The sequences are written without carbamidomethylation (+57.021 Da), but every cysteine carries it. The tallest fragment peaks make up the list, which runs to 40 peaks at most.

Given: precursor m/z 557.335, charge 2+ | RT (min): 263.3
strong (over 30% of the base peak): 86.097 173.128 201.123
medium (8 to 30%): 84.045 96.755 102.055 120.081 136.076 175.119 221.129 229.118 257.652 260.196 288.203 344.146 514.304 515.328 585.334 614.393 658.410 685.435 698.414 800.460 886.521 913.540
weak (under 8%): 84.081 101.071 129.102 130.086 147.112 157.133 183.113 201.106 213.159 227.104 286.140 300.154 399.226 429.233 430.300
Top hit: SLLDAVVQIR (0.99)
Elemental formula: C49H88N14O15 | Calculated monoisotopic mass: 1112.6554 Da | Matched intensity: 61% | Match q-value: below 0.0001 | Protein: CCR4-NOT transcription complex subunit 1 (TRIADDRAFT_23606, B3RV73)
Peak annotations:
- 84.045: immonium Q-NH3
- 86.097: immonium L/I
- 101.071: immonium Q
- 173.128: a(2)
- 175.119: y(1)
- 183.113: b(2)-H2O
- 201.123: b(2)
- 286.140: DAV internal
- 288.203: y(2)
- 300.154: LDA internal
- 399.226: LDAV internal
- 429.233: b(4)
- 515.328: y(4)
- 614.393: y(5)
- 685.435: y(6)
- 698.414: b(7)
- 800.460: y(7)
- 913.540: y(8)
Apparently also in the isolation window: VEDIIDGLLK, charge 2, m/z 557.82; its peaks: y(1) 147.112, b(2) 229.118, y(2) 260.196, b(3) 344.146, y(4) 430.300, y(6) 658.410, y(8) 886.521

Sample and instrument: Species of origin: Trichoplax sp. H2. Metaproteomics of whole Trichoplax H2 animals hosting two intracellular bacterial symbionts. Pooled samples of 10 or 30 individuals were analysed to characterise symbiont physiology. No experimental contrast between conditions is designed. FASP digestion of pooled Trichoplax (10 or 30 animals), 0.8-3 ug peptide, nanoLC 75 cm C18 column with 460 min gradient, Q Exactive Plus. Experimental condition: material: whole animals. The protease used was trypsin. Fragmentation: HCD.